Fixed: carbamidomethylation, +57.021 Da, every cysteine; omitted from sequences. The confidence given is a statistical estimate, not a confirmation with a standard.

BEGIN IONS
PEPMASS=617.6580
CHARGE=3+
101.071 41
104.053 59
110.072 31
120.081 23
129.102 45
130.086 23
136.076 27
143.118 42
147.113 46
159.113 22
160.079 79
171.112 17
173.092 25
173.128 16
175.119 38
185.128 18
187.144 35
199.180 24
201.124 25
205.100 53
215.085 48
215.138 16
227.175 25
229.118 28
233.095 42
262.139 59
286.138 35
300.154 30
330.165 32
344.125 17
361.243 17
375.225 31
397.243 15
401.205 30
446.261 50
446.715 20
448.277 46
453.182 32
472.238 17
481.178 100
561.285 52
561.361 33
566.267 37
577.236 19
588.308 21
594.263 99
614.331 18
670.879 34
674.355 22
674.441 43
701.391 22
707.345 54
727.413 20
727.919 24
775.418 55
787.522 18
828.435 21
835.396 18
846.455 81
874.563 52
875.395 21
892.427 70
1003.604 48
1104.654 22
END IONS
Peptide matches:
1) NDNHIIQGIATLDALDK (99%)
Chemical formula: C79H131N23O28; Precursor mass error: -0.7 ppm; Source protein: Nucleolar protein 56 (NCU06943, Q7S0H3); Residues: 173-189; Species: Neurospora crassa; Precursor neutral mass: 1849.952 Da
Peak annotations:
y1	147.113
y2	262.139
y3	375.225
y4	446.261
y5	561.285
y7	775.418
y8	846.455
b3	344.125
b4	481.178
b5	594.263
b6	707.345
b7	835.396
b8	892.427
b8^2	446.715
y1-H2O	129.102
y1-NH3	130.086
y8-H2O	828.435
b5-NH3	577.236
b8-NH3	875.395
a4	453.182
a5	566.267
LDA internal	300.154
TLD internal	330.165
ATLD internal	401.205
immonium Q	101.071
immonium H	110.072

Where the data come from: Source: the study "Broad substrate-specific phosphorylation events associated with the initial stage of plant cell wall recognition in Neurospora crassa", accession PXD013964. The biological source of the sample is Neurospora crassa. Sample conditions: strain: FGSC 2489; genotype: wild type; medium: Vogel's salts, pre-grown on 2% sucrose; treatment: glucomannodextrins; dose: 2 mM; time: 2 minute. Cleavage enzyme: trypsin. Mass spectrometer: Q Exactive.